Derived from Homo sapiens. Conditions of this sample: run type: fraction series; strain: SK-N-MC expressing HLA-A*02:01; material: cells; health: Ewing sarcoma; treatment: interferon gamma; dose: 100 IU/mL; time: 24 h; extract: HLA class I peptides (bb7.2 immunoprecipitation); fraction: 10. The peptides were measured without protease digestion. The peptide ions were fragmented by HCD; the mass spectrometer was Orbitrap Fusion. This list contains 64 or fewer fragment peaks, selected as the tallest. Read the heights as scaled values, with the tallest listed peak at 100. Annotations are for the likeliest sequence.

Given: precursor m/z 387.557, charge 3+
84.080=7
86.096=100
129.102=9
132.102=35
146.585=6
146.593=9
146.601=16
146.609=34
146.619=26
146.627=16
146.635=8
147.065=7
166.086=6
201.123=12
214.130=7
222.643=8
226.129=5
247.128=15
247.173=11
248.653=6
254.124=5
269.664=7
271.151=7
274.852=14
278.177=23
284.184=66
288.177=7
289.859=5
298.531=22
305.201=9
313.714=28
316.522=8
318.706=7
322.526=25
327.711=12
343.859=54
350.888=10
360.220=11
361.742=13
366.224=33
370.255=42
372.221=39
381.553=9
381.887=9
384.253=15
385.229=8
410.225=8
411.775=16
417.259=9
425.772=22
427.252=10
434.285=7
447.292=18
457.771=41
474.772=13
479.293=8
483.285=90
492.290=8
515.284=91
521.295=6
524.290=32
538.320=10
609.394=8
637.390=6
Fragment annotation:
86.096,Imm-L/I
515.284,b8++
457.771,b7++
132.102,y1
366.224,prec-CH4SO+++
278.177,b4++
247.128,y2
384.253,b6++
327.711,b5++
538.320,b4-NH3
427.252,b3
381.887,prec-H2O+++ M+1
381.553,prec-H2O+++
410.225,b3-NH3
84.080,Imm-K-NH3
214.130,b3++
318.706,b5-H2O++
269.664,b4-NH3++
271.151,b2
637.390,b5-NH3
254.124,b2-NH3
Best hit: RNRKVIM[Oxidation]DL
P(correct): 99%
Modified residues: oxidation on M7 | Chemical formula: C48H89N17O14S | Monoisotopic mass: 1159.6496 Da | Intensity explained: 37%